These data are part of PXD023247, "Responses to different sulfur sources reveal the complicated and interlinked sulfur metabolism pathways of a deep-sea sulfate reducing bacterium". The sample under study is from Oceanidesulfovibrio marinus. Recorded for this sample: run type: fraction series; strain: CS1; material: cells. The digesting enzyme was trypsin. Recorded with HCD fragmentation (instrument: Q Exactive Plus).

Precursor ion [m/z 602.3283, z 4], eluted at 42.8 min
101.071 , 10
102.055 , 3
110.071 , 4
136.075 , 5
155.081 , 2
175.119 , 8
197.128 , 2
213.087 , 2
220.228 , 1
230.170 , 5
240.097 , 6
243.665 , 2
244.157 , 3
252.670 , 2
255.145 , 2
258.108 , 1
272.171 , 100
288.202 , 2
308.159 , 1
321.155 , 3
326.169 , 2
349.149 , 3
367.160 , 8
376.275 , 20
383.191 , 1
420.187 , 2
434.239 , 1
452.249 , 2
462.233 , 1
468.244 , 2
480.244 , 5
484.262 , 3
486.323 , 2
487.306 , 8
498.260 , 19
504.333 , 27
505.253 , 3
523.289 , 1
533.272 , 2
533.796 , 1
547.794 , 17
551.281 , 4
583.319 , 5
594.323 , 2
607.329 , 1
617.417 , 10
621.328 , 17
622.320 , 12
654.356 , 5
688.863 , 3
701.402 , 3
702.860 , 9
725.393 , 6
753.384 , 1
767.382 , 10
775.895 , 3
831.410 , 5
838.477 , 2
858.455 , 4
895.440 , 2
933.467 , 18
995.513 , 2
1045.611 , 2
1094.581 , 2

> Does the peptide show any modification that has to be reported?
Yep: a TMT 6/10/11-plex tag on the N-terminus and a TMT 6/10/11-plex tag on K15.

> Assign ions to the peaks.
immonium Q at 101.071, immonium E at 102.055, immonium H at 110.071, immonium Y at 136.075, cleaved tag at 230.170, internal EQ-H2O at 240.097, y(2)-NH3²⁺ at 244.157, y(2)²⁺ at 252.670, internal EQ at 258.108, y(1) at 376.275, y(2)-H2O at 486.323, y(2)-NH3 at 487.306, b(6)²⁺ at 498.260, y(2) at 504.333, b(7)²⁺ at 547.794, y(7)²⁺ at 583.319, y(3) at 617.417, b(8)²⁺ at 621.328, b(9)²⁺ at 702.860, b(10)²⁺ at 767.382, b(11)²⁺ at 831.410, b(5) at 858.455, b(12)²⁺ at 895.440, b(6) at 995.513, b(7) at 1094.581

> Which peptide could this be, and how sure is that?
[+229.1629]-ALWEEHVFYEQQLQK[+229.1629]
P(correct): 99%

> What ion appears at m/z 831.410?
You are looking at b(11)²⁺ at m/z 831.410, which corresponds to the first 11 residues (ALWEEHVFYEQ), charge 2+.

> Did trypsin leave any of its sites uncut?
None.